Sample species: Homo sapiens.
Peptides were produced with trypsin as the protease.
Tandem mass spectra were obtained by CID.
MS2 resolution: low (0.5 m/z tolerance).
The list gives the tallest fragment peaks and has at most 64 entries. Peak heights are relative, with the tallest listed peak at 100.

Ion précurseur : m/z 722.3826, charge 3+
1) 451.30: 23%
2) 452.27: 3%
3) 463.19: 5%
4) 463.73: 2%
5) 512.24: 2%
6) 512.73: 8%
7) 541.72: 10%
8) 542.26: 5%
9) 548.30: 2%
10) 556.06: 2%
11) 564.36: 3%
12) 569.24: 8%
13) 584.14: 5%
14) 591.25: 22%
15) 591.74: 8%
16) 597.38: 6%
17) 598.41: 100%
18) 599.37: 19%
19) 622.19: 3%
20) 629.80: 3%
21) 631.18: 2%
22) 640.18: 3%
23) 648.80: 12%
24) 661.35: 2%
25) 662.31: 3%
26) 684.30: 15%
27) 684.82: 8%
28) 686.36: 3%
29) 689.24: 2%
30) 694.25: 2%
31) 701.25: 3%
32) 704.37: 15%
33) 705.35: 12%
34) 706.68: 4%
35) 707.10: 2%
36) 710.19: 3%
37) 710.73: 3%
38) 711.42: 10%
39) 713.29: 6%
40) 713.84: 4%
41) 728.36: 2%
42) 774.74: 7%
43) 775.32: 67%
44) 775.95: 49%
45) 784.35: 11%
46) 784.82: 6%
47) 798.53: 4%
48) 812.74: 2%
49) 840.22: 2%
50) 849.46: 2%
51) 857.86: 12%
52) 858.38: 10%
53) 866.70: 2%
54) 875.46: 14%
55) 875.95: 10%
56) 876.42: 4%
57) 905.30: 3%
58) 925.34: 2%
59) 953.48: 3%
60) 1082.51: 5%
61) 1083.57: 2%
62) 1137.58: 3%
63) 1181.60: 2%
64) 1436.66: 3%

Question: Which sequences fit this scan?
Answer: (+304.21)-QDYNQEVDASIFK(+304.21)
Match confidence: confident

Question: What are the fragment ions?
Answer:
* 451.30 = y1
* 452.27 = y1 M+1
* 541.72 = b6++
* 548.30 = b2
* 591.25 = b7++
* 598.41 = y2
* 599.37 = y2 M+1
* 648.80 = b8++
* 684.30 = b9++
* 711.42 = y3 or b3
* 775.32 = b11-H2O++
* 784.35 = b11++
* 798.53 = y4
* 857.86 = b12++ or y12-H2O++
* 953.48 = b5
* 1082.51 = b6
* 1181.60 = b7

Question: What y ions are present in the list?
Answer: y1, y2 and y4.

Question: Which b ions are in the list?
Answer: b2, b5, b6, b7, b8, b9 and b11.

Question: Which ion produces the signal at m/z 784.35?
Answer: The peak at m/z 784.35 belongs to b11++, i.e. the first 11 residues (QDYNQEVDASI), charge 2+.